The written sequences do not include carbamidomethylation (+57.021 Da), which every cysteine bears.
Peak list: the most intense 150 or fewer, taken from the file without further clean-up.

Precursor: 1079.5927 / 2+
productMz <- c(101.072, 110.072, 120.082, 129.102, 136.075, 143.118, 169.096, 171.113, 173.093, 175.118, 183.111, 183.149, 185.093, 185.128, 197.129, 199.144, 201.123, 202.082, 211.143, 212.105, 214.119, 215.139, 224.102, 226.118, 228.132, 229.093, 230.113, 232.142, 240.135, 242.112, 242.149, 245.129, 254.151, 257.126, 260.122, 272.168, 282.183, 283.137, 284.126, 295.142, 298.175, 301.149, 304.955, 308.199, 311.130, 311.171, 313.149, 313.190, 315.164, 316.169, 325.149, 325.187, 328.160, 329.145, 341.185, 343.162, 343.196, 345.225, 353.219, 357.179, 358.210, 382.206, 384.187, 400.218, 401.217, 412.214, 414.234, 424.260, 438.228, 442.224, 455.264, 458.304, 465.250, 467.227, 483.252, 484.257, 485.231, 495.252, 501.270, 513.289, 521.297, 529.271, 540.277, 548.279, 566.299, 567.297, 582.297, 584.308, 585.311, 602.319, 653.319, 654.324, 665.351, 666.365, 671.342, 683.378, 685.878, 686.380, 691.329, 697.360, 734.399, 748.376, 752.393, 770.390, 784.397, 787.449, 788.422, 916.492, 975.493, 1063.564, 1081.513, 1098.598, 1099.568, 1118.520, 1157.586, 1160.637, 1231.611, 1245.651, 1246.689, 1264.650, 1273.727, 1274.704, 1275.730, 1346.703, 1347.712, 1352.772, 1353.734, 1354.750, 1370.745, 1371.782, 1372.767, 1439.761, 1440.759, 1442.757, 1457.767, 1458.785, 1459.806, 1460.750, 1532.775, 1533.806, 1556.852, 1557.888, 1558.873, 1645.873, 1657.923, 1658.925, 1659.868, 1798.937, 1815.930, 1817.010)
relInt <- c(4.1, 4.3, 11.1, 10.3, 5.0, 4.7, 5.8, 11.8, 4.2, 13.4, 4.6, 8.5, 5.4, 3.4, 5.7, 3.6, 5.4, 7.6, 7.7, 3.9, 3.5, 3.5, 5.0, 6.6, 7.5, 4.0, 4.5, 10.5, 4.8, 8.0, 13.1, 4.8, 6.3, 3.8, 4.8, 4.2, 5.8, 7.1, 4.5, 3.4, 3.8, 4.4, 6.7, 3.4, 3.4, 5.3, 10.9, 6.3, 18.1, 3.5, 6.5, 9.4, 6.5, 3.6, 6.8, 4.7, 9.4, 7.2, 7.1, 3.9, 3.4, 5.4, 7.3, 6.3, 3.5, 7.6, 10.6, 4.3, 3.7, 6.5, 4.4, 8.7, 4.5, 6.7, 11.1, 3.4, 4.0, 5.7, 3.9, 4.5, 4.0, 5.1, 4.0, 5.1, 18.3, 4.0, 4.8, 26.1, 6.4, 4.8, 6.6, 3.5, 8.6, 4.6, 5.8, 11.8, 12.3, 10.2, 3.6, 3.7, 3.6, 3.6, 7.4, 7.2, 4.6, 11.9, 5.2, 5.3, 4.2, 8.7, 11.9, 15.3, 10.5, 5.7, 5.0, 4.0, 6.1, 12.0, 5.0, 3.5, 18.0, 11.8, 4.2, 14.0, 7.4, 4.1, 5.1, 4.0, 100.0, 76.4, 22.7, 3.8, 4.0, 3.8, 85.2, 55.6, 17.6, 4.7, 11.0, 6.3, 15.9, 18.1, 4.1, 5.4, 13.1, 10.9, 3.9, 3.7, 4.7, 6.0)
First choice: VAATGTTVSPPLFESLELLGR
Match confidence: confident
Chemical formula: C97H160N24O31 | Matched intensity: 40% | Backbone bonds with an ion: 15 of 20 | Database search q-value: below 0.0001 | From protein: Glutamate--tRNA ligase (gltX, P9WFV9) | Protein's organism: Mycobacterium tuberculosis | Order not fixed by the main ion series: V1-A2, P11-L12, E14-E17
Fragment assignments:
ion	m/z
y12	1370.745
y13	1457.767
b7-H2O	584.308
y11	1273.727
y14	1556.852
y1	175.118
y15	1657.923
b3	242.149
y12^2	685.878
b8-H2O	683.378
b2	171.113
imm. F	120.082
b6-H2O	483.252
y15+i	1658.925
y2	232.142
y12^2+i	686.380
b4-H2O	325.187
b4	343.196
y4	458.304
y9	1063.564
internal TGT-H2O	242.112
b9-H2O	770.390
y3	345.225
b7-H2O+i	585.311
b5	400.218
internal PPLFES	671.342
b5-H2O	382.206
y8	916.492
b9	788.422
y12-NH3	1353.734
internal TGT	260.122
b7	602.319
a2	143.118
internal ATG	230.113
internal PPLF	455.264
internal AATG	301.149
y12-H2O	1352.772
b15-H2O	1440.759
b6	501.270
y13-H2O	1439.761
y17-NH3	1798.937
internal PLF	358.210
b6-H2O+i	484.257

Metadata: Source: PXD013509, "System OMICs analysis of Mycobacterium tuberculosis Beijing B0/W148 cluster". Organism of origin: Mycobacterium tuberculosis. Sample conditions: material: cells; medium: Middlebrook 7H9 with OADC; extract: whole-cell lysate, in-gel trypsin digest. Enzyme: trypsin. The instrument in this experiment was Q Exactive.